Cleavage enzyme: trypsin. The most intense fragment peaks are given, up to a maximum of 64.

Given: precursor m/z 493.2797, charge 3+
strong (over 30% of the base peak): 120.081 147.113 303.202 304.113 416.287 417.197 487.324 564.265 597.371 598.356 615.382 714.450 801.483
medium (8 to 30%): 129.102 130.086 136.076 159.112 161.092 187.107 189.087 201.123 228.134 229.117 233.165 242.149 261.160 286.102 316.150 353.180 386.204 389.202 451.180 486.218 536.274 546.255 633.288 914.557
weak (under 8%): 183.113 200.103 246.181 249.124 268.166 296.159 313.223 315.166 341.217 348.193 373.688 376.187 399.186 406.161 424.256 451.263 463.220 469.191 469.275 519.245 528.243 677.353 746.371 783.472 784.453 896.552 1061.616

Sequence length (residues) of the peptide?
Peptide length = 14 residues.

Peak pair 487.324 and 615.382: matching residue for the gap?
The spacing comes out at 128.058. That corresponds to glutamine (Q), residue mass 128.059.

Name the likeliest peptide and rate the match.
  TSDIFLSVQAIGVK - 99%

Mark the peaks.
147.113: y1+, 246.181: y2+, 303.202: y3+, 416.287: y4+, 487.324: y5+, 615.382: y6+, 714.450: y7+, 801.483: y8+, 914.557: y9+, 189.087: b2+, 304.113: b3+, 417.197: b4+, 564.265: b5+, 677.353: b6+, 129.102: y1-H2O+, 130.086: y1-NH3+, 598.356: y6-NH3+, 783.472: y8-H2O+, 784.453: y8-NH3+, 896.552: y9-H2O+, 286.102: b3-H2O+, 399.186: b4-H2O+, 546.255: b5-H2O+, 746.371: b7-H2O+, 161.092: a2+, 389.202: a4+, 536.274: a5+, 159.112: SV-CO internal, 183.113: LS-H2O internal, 187.107: SV internal, 200.103: QA internal, 201.123: LS internal, 228.134: VQ internal, 229.117: DI internal, 233.165: IF-CO internal, 242.149: AIG internal, 261.160: IF internal, 315.166: SVQ internal, 316.150: SDI internal, 341.217: AIGV internal, 348.193: FLS internal, 376.187: DIF internal, 386.204: SVQA internal, 463.220: SDIF internal, 120.081: imm. F

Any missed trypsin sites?
No site was missed.

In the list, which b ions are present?
b2, b3, b4, b5 and b6.

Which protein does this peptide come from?
Maintenance of telomere capping protein 1 (SMACR_00555, A0A8S9A306), residues 416 to 429.